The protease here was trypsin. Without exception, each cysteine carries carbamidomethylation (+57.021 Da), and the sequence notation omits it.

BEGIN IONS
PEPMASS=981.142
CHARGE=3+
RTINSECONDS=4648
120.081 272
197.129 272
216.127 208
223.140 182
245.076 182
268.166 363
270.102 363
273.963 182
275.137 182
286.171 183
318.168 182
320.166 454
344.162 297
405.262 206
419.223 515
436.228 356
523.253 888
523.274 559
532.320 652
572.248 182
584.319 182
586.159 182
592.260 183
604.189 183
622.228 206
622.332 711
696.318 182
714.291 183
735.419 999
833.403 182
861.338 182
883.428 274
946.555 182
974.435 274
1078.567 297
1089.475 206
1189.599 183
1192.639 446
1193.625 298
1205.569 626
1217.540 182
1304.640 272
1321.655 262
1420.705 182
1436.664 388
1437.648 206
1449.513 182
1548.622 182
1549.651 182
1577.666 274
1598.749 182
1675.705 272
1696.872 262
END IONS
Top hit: ITAFVPGDGCLNFIDENDEVLVSGFGR (confidence 90%)
Modifications: only the fixed ones
Chemical formula: C130H197N33O43S
Monoisotopic mass: 2940.3964 Da
Intensity explained: 40%
Bond coverage: 9 of 26
Fragment matches: {"436.228": "y4", "523.253": "y5", "622.332": "y6", "735.419": "y7", "1078.567": "y10", "1321.655": "y12", "1436.664": "y13", "1205.569": "y22(2+)", "286.171": "b3", "532.320": "b5", "197.129": "b2-18", "268.166": "b3-18", "120.081": "imm F"}